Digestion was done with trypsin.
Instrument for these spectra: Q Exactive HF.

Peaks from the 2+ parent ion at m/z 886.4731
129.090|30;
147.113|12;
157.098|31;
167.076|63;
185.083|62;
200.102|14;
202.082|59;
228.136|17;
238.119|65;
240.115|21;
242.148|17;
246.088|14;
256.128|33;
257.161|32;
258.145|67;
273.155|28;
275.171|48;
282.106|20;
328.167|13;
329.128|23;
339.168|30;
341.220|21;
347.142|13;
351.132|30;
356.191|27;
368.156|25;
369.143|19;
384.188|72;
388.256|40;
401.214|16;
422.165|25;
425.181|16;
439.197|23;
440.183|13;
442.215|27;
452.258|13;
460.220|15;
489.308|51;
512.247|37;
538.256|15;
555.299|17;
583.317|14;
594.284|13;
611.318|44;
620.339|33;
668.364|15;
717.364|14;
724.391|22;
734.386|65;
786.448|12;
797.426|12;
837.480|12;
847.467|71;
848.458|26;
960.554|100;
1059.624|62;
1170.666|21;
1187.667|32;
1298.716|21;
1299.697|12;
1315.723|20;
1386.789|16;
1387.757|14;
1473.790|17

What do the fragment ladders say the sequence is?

Neutral mass 1770.932 Da (precursor m/z 886.4731, 2+).

y series (read from the C-terminus; start 19.018, water plus a proton):
y1 147.113: +128.095 = K
y2 275.171: +128.058 = Q
y3 388.256: +113.085 = L/I
y4 489.308: +101.052 = T
y5 620.339: +131.031 = M
y6 734.386: +114.047 = N
y7 847.467: +113.081 = L/I
y8 960.554: +113.087 = L/I
y9 1059.624: +99.070 = V
y10 1187.667: +128.043 = Q
y11 1315.723: +128.056 = Q
y13 1473.790: +158.067 = tentatively A + S, or G + T, order unknown
MH+ minus the last y ion: 298.15 = a gap of unknown composition

Partial sequence: {298.15}{158.067}QQVLLNMTLQK. L stands for leucine or isoleucine, which have the same mass.

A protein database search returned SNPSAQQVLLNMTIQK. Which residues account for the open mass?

Gap 298.15 -> SNP (298.128)
Gap 158.067 -> SA (158.069)
Peptide mass: 1770.930 Da (calculated).

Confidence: 99%
Annotated peaks: 147.113 = y1 | 275.171 = y2 | 388.256 = y3 | 489.308 = y4 | 620.339 = y5 | 734.386 = y6 | 847.467 = y7 | 960.554 = y8 | 1059.624 = y9 | 1187.667 = y10 | 1315.723 = y11 | 1386.789 = y12 | 1473.790 = y13 | 202.082 = b2 | 257.161 = y2-H2O | 258.145 = y2-NH3 | 717.364 = y6-NH3 | 1170.666 = y10-NH3 | 1298.716 = y11-NH3 | 282.106 = b3-NH3 | 368.156 = b4-H2O | 369.143 = b4-NH3 | 439.197 = b5-H2O | 440.183 = b5-NH3 | 200.102 = int(AQ) | 228.136 = int(QV) | 238.119 = int(PSA-H2O) | 242.148 = int(IQ) | 246.088 = int(NM) | 256.128 = int(PSA) | 341.220 = int(QVL) | 356.191 = int(QQV) | 384.188 = int(PSAQ) | 460.220 = int(LNMT) | 512.247 = int(PSAQQ) | 611.318 = int(PSAQQV)